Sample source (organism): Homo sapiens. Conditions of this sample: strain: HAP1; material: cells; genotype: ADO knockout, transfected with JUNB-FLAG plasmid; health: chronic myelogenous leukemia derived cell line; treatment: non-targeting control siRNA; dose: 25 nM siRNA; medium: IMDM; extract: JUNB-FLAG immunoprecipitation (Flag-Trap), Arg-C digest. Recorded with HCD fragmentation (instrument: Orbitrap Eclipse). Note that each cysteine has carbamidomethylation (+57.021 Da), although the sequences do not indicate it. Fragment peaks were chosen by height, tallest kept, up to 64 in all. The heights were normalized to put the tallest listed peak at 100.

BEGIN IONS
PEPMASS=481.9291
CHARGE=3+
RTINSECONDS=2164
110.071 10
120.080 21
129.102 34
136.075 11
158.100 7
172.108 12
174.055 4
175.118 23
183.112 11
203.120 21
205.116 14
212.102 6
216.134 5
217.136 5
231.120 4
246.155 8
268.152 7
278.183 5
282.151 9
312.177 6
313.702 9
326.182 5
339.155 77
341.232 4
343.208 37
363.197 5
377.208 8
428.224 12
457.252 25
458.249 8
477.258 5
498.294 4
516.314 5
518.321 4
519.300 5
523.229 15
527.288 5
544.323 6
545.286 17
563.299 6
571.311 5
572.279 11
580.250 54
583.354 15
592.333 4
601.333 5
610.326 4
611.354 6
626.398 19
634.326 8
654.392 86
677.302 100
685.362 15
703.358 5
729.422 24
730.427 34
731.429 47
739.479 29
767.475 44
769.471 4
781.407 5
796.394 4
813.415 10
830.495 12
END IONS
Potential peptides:
1) ALRELALPGCTSR	0.99
Modifications: only the fixed ones
Chemical formula: C60H106N20O19S
Theoretical neutral mass: 1442.7664 Da
Precursor mass error: -0.6 ppm
Matched intensity: 46%
Bond coverage: 9 of 12
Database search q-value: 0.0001
Source protein: Uncharacterized protein C15orf39 (C15orf39, Q6ZRI6)
Location: 883-895
Measured neutral mass: 1442.765 Da
Assigned peaks:
mz,ion
175.118,y1+
363.197,y3+
523.229,y4+
580.250,y5+
677.302,y6+
339.155,y6++
458.249,y12+++
341.232,b3+
583.354,b5+
654.392,b6+
767.475,b7+
626.398,a6+
739.479,a7+